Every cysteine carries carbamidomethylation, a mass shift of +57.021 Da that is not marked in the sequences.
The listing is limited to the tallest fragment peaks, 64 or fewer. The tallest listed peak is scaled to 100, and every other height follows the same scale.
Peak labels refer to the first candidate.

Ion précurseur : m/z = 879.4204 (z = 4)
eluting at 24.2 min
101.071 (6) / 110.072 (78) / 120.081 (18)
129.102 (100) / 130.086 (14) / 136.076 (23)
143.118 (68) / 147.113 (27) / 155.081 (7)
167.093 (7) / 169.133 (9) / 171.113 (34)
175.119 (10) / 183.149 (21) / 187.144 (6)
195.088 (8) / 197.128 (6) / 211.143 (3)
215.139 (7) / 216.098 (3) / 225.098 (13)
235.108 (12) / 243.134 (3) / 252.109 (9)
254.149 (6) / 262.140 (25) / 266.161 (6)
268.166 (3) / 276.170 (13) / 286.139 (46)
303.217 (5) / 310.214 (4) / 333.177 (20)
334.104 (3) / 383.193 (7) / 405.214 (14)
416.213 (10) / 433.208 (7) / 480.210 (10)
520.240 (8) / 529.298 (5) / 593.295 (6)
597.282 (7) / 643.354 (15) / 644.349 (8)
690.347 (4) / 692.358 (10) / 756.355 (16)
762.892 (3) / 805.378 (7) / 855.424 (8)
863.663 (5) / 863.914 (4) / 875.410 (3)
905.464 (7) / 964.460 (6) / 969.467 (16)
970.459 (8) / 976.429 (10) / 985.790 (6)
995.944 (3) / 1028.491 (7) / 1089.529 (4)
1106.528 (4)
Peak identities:
- 147.113: y1 +K
- 262.140: y2 +D
- 333.177: y3 +A
- 167.093: y3++
- 480.210: y4 +M(+15.99)
- 593.295: y5 +I
- 756.355: y6 +Y
- 855.424: y7 +V
- 969.467: y8 +N
- 1106.528: y9 +H
- 597.282: y10++ +S
- 995.944: y16++
- 171.113: b2 +GI
- 286.139: b3 +D
- 433.208: b4 +F
- 690.347: b6 +KE
- 805.378: b7 +D
- 976.429: b9 +GN
- 1089.529: b10 +I
- 762.892: b14++
- 129.102: y1-H2O
- 130.086: y1-NH3
- 416.213: y4-CH4SO
- 529.298: y5-CH4SO
- 692.358: y6-CH4SO
- 143.118: a2
- 405.214: a4
- 195.088: GH internal
- 215.139: LE-CO internal
- 225.098: SH internal
- 243.134: LE internal
- 252.109: HN internal
- 266.161: HK internal
- 276.170: FK internal
- 334.104: M(+15.99)AD internal
- 520.240: DFKE internal
- 110.072: imm(H)
- 120.081: imm(F)
- 136.076: imm(Y)
Candidate peptides:
#1 GIDFKEDGNILGHKLEYNYN(+0.98)SHNVYIM(+15.99)ADK | tentative, 50%
#2 GIDFKEDGNILGHKLEYN(+0.98)YNSHNVYIM(+15.99)ADK | tentative, 45%
Localization is not certain.
From protein: Green fluorescent protein (GFP, P42212) | Residues: 127-156 | Neutral mass: 3513.652 Da

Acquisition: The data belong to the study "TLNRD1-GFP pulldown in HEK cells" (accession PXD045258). Sampled organism(s): Homo sapiens. Experimental condition: strain: HEK293T; material: cell lysate; genotype: transient expression of GFP; treatment: GFP bait (control); medium: DMEM with 10% fetal bovine serum; extract: GFP-Trap pulldown. Proteolytic enzyme: trypsin. Instrument and fragmentation method: Orbitrap Fusion Lumos, HCD.